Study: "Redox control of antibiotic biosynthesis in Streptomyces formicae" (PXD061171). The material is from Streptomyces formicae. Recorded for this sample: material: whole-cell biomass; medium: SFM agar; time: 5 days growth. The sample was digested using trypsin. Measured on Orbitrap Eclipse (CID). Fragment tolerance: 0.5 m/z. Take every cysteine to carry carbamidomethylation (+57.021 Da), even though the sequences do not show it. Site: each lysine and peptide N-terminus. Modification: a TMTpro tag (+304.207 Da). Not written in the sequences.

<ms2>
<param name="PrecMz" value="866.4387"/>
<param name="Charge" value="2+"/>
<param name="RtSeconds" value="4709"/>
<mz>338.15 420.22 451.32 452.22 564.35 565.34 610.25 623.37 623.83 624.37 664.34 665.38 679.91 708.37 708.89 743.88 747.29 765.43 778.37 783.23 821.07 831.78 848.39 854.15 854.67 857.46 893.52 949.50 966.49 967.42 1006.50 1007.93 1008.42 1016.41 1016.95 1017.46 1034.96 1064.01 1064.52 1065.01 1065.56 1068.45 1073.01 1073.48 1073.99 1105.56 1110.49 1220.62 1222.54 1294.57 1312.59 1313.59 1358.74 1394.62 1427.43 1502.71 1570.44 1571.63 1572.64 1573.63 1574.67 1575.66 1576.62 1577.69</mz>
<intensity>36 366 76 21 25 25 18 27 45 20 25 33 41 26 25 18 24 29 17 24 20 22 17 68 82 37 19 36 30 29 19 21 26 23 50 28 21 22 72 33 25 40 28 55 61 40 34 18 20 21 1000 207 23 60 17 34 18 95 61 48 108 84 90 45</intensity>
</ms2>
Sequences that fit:
#1 DPFTIAGVCEYR [high, 99%]
PTMs: only the fixed ones
Monoisotopic mass: 1730.8622 Da
Error: +0.3 ppm
Matched intensity: 50%
Protein match: YCII-related domain-containing protein (KY5_7083c, A0A291QK68)
Taxon: Streptomyces formicae
Measured neutral mass: 1730.863 Da
Stretches of unproven order: P2-F3, I5-A6, C9-E10, Y11-R12
Interpreted peaks: 1312.59 (y11+), 420.22 (b1+), 1313.59 (y11+ isotope), 1394.62 (b10+), 1068.45 (y9+), 1105.56 (b8+), 857.46 (parent-H2O++), 338.15 (y2+), 765.43 (b4+), 664.34 (b3+), 747.29 (b4-H2O+), 783.23 (y6+), 1294.57 (y11-H2O+), 1006.50 (b7+)